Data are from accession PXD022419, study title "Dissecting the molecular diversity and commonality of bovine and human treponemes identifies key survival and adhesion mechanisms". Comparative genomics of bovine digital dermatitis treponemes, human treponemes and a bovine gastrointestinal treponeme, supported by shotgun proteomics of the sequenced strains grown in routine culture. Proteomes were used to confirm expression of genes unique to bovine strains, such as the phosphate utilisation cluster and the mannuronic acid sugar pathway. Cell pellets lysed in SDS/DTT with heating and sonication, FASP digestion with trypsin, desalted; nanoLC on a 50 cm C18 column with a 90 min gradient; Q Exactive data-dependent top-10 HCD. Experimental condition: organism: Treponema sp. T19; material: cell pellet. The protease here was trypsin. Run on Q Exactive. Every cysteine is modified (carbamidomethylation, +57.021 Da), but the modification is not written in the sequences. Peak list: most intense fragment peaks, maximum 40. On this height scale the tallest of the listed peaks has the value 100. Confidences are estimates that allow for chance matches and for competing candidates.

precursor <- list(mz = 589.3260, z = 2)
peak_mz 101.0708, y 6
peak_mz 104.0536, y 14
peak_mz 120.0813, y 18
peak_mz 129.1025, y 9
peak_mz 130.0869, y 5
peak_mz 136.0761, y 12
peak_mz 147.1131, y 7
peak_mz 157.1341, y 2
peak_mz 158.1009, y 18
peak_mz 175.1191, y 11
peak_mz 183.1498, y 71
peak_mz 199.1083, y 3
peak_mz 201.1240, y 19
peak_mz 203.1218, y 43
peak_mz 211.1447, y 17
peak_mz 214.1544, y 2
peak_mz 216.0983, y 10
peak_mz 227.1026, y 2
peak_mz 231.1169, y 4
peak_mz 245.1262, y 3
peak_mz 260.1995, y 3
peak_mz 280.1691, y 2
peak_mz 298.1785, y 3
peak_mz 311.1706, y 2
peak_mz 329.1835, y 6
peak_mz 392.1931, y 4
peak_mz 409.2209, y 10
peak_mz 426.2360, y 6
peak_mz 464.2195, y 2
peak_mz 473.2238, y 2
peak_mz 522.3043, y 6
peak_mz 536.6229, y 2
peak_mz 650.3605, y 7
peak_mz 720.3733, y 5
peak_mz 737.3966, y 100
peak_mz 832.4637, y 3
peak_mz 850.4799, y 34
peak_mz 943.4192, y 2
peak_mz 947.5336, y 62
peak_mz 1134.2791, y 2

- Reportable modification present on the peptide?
  No modifications to list.

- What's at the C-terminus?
  It is arginine (R).

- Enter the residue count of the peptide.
  The peptide is 10 residues long.

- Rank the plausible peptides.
  MVPISQIFSR
Probability correct: 0.99

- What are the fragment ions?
  175.12 (y1) | 409.22 (y3) | 522.30 (y4) | 650.36 (y5) | 737.40 (y6) | 850.48 (y7) | 947.53 (y8) | 231.12 (b2) | 245.13 (y2-NH3) | 392.19 (y3-NH3) | 720.37 (y6-NH3) | 832.46 (y7-H2O) | 203.12 (a2) | 183.15 (int(PI-CO)) | 201.12 (int(IS)) | 211.14 (int(PI)) | 216.10 (int(SQ)) | 298.18 (int(PIS)) | 311.17 (int(ISQ-H2O)) | 329.18 (int(ISQ)) | 426.24 (int(PISQ)) | 101.07 (Q immonium) | 104.05 (M immonium) | 120.08 (F immonium)